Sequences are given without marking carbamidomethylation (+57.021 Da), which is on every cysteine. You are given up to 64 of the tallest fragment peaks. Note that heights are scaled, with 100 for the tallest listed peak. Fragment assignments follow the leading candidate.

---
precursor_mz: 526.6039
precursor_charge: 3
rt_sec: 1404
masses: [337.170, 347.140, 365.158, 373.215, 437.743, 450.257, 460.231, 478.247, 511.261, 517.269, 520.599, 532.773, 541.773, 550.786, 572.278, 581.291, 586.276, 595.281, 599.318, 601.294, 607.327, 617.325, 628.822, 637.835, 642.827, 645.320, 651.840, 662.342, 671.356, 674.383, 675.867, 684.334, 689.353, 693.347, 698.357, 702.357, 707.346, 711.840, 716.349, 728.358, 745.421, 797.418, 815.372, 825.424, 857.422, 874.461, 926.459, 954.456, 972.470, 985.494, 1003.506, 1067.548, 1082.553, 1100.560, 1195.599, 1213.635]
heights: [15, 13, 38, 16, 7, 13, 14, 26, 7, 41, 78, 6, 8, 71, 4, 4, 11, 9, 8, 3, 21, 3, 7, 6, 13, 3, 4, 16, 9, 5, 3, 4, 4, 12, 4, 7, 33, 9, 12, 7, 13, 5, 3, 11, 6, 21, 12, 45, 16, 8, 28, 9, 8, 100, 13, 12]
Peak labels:
y5 674.383
y6 +A 745.421
y6^2+ 373.215
y7 +E 874.461
y8 +E 1003.506
y9 +P 1100.560
y9^2+ 550.786
y10 +L 1213.635
y10^2+ 607.327
y11^2+ +Q 671.356
b3 +(fo)-HAQ 365.158
b4 +L 478.247
b10^2+ 595.281
b12^2+ +LE 716.349
y8-18 985.494
y9-18 1082.553
y9-18^2+ 541.773
y11-18^2+ 662.342
y12-17^2+ 698.357
b4-18 460.231
b7-18 815.372
b10-18^2+ 586.276
b11-18^2+ 642.827
b12-18^2+ 707.346
precursor-18^3+ 520.599
Interpretation: (fo)-HAQLPEEARELEK [fairly confident]
Monoisotopic mass: 1576.7845 Da
Intensity explained: 65%
Bond coverage: 9 of 12
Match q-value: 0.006
Measured neutral mass: 1576.790 Da
Residues the ladder does not order: H1-A2, R9-E10, L11-E12

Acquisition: Taxonomy: Arabidopsis thaliana. Sample details: material: rosette leaf, StrepTactin affinity eluate. Proteins were cut into peptides with trypsin. Instrument = Q Exactive.